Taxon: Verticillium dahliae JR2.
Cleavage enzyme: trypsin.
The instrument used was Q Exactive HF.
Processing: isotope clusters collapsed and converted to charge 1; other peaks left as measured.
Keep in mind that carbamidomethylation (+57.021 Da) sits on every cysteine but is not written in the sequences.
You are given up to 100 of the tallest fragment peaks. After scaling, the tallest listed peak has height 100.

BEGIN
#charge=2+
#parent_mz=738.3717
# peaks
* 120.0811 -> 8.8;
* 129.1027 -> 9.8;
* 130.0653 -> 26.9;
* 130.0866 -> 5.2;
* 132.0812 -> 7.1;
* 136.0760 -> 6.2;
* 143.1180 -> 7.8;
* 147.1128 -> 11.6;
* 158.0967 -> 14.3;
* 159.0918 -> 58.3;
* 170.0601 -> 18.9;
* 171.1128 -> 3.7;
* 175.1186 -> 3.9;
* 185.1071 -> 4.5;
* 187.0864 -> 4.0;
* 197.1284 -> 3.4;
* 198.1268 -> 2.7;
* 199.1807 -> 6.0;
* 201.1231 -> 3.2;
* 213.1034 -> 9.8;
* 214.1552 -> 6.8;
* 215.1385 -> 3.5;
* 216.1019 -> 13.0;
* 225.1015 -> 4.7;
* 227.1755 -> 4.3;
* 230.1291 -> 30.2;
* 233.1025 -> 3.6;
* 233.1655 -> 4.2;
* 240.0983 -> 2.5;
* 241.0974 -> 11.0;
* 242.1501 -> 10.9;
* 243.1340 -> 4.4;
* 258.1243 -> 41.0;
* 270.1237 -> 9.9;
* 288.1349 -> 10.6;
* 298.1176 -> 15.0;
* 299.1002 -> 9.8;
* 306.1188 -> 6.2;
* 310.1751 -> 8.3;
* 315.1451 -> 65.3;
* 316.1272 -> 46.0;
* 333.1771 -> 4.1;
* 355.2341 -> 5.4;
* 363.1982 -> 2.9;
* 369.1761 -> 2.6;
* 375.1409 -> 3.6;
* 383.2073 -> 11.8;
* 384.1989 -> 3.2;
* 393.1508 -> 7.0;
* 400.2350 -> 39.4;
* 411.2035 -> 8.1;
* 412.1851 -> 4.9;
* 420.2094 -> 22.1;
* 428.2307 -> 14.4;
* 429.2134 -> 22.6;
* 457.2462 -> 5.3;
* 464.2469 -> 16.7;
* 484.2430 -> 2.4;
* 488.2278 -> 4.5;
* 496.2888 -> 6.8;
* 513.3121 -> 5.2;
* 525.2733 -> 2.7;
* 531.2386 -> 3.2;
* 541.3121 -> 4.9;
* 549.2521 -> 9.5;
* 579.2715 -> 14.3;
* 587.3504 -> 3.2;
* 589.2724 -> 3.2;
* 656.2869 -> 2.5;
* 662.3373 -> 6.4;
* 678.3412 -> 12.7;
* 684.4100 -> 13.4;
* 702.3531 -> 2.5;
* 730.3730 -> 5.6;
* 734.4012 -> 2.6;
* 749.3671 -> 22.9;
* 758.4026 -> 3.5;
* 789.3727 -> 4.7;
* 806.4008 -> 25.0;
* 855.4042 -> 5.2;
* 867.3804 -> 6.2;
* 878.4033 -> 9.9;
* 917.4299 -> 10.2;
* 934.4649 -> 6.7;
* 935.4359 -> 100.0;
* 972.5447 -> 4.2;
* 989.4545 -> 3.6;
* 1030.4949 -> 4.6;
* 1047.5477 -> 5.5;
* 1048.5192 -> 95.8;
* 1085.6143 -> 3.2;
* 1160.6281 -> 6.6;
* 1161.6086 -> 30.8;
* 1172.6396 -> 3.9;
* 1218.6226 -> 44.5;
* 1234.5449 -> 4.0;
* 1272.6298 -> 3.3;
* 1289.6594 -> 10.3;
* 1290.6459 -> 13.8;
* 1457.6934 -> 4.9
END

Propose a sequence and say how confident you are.
WAGIIGESLESADK
Estimated probability: 99%

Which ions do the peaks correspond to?
y1-H2O at 129.1027 | y1-NH3 at 130.0866 | internal GI-CO at 143.1180 | y1 at 147.1128 | imm W at 159.0918 | internal GI at 171.1128 | internal II-CO at 199.1807 | internal SL at 201.1231 | internal LE-CO at 215.1385 | internal II at 227.1755 | a2 at 230.1291 | internal AGI at 242.1501 | internal LE at 243.1340 | b2 at 258.1243 | b3 at 315.1451 | y3 at 333.1771 | internal AGII at 355.2341 | a4 at 400.2350 | y4 at 420.2094 | b4 at 428.2307 | y5-H2O at 531.2386 | b5 at 541.3121 | y5 at 549.2521 | y6 at 662.3373 | y7 at 749.3671 | y8 at 878.4033 | y9-H2O at 917.4299 | y9 at 935.4359 | y10 at 1048.5192 | y11 at 1161.6086 | y12 at 1218.6226 | y13-NH3 at 1272.6298 | y13 at 1289.6594

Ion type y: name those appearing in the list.
y1, y3, y4, y5, y6, y7, y8, y9, y10, y11, y12 and y13.